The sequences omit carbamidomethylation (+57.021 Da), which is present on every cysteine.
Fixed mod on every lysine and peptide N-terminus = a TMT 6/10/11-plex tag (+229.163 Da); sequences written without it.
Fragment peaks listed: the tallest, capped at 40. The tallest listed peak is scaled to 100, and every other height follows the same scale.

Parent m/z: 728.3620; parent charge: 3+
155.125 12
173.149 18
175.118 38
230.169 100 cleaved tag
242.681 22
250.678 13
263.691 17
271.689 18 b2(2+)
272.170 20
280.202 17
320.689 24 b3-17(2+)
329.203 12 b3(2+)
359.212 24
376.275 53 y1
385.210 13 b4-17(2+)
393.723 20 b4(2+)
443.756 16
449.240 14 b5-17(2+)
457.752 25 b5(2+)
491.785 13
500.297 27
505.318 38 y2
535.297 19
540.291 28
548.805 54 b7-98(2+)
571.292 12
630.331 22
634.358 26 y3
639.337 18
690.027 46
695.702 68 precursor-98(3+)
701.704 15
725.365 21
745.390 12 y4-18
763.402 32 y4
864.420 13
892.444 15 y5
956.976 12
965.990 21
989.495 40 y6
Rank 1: RRDEQLS(+79.97)PEEEEK (prob. 99%)
Modified residues: phosphorylation on S7; Calculated monoisotopic mass: 2182.0673 Da; Precursor mass error: -1.4 ppm; Species: Homo sapiens; Measured neutral mass: 2182.064 Da; Order not fixed by the main ion series: R1-R2, L6-S7

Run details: The material is from Homo sapiens. Conditions of this sample: material: biliary tract cancer cells; strain: KKU-100; time: 15 min; extract: Fe(III)-IMAC phosphopeptide enrichment. Proteins were subjected to digestion with trypsin. What were the spectra measured on? Q Exactive.